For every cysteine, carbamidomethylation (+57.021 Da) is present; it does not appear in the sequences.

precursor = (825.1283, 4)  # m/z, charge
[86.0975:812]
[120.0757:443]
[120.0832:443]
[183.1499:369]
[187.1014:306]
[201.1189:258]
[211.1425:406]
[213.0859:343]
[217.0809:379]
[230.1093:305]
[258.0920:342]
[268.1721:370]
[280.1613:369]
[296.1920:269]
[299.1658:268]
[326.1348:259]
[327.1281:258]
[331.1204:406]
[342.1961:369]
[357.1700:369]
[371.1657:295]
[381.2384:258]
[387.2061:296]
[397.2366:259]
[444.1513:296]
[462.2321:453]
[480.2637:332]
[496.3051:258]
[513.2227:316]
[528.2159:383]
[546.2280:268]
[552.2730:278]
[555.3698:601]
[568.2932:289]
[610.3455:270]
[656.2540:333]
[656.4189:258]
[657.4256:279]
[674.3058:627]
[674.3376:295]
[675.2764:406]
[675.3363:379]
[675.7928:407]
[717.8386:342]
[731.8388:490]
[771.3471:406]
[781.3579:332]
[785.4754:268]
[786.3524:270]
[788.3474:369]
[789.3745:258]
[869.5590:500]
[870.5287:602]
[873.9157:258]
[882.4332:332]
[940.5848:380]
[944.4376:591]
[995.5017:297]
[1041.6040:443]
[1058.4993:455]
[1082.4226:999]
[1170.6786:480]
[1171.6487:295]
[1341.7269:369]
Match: PCGEDWLSHPLGIVQGFFAQNGVNPDWEK, very likely
PTMs: only the fixed ones | Chemical formula: C150H213N39O44S | Calculated monoisotopic mass: 3296.5349 Da | Intensity explained: 29% | From protein: Mini-chromosome maintenance complex-binding protein (MCMBP, Q9BTE3) | Protein positions: 2-30 | Organism: Homo sapiens | Precursor neutral mass: 3296.484 Da
Annotated peaks: immonium L/I (86.0975); immonium F (120.0832); b2+ (258.0920); int(NPD) (327.1281); int(AQNG) (371.1657); b4+ (444.1513); y3+ (462.2321); y5+ (674.3058); b13++ (731.8388); b14++ (781.3579); y6+ (788.3474); b16++ (873.9157); y8+ (944.4376); y9+ (1058.4993); b9+ (1082.4226)

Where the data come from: The sample analysed here came from Homo sapiens. The enzyme used for digestion was trypsin. Acquisition was done on TripleTOF 5600.